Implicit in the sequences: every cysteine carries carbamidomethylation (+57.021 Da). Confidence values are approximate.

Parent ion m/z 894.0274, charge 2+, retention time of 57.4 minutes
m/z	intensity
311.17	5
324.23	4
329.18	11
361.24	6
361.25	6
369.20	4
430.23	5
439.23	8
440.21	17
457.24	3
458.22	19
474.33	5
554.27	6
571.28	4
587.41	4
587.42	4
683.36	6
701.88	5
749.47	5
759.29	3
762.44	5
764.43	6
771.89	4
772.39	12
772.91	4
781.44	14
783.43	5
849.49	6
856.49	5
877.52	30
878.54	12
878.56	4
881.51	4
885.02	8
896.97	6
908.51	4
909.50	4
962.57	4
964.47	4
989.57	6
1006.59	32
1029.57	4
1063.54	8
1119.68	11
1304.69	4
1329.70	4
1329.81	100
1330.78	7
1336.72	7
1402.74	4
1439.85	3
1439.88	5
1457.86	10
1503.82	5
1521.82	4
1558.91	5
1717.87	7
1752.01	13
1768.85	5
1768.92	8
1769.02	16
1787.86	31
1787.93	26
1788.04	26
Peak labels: [(311.17, "b3-H2O"), (329.18, "b3"), (361.24, "y3"), (439.23, "b4-H2O"), (440.21, "b4-NH3"), (457.24, "b4"), (474.33, "y4"), (587.41, "y5"), (762.44, "b7-H2O"), (878.54, "y8"), (885.02, "precursor-NH3++"), (908.51, "b8"), (989.57, "y9-NH3"), (1006.59, "y9"), (1119.68, "y10"), (1329.81, "y12"), (1439.85, "y13-H2O"), (1457.86, "y13"), (1558.91, "y14")]
Assignment: INTQPLIQGAYLITIK as its M+1 isotope
Confidence: 0.85
Theoretical neutral mass: 1785.0400 Da
Explained intensity: 41%
Bond coverage: 9 of 15

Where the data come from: The sample comes from Chryseobacterium nematophagum. The sample: material: culture supernatant (secreted proteins); genotype: wild type; time: overnight culture; extract: TCA precipitation. Peptides were generated by digestion with trypsin. Note that the instrument was timsTOF HT.